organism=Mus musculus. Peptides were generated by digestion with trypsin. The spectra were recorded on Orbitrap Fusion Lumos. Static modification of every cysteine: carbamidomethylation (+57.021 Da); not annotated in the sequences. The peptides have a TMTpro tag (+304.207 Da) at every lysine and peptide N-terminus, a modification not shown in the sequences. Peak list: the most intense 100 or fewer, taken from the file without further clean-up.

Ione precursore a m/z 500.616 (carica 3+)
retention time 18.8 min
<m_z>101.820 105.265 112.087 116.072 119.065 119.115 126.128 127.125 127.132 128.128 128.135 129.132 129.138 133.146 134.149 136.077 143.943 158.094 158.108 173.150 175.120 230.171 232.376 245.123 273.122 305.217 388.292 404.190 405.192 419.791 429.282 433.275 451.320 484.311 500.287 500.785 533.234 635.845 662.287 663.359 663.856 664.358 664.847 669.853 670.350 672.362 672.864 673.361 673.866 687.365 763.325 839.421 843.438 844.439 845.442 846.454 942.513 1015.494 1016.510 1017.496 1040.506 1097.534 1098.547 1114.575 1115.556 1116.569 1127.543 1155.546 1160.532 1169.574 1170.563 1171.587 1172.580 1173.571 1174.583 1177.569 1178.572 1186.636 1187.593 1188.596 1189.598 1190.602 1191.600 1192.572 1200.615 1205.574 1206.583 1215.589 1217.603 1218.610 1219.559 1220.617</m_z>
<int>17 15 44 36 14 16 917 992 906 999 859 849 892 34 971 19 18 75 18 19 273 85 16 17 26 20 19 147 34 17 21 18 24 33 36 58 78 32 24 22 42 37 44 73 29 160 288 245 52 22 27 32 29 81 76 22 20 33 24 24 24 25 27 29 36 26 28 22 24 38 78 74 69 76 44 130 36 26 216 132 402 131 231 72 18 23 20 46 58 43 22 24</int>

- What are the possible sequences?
  KTEEGGDR
Chance of being right: 99%
Other candidates: none in contention

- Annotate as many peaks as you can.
  112.09,immonium R-NH3
126.13,reporter ion
127.13,reporter ion
127.13,reporter ion
128.13,reporter ion
128.14,reporter ion
129.13,reporter ion
129.14,reporter ion
133.15,reporter ion
134.15,reporter ion
158.09,y1-NH3
175.12,y1
273.12,y2-NH3
305.22,whole tag
404.19,y4
405.19,y4 13C
419.79,b2++
484.31,b3++
533.23,y5
663.36,b7++
763.33,y7

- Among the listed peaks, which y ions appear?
  y1, y4, y5 and y7.

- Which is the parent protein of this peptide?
  MAP/microtubule affinity-regulating kinase 4 (Mark4, Q8CIP4), residues 370 to 377.

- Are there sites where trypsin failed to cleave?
  The chain stayed uncut after K1, which makes 1.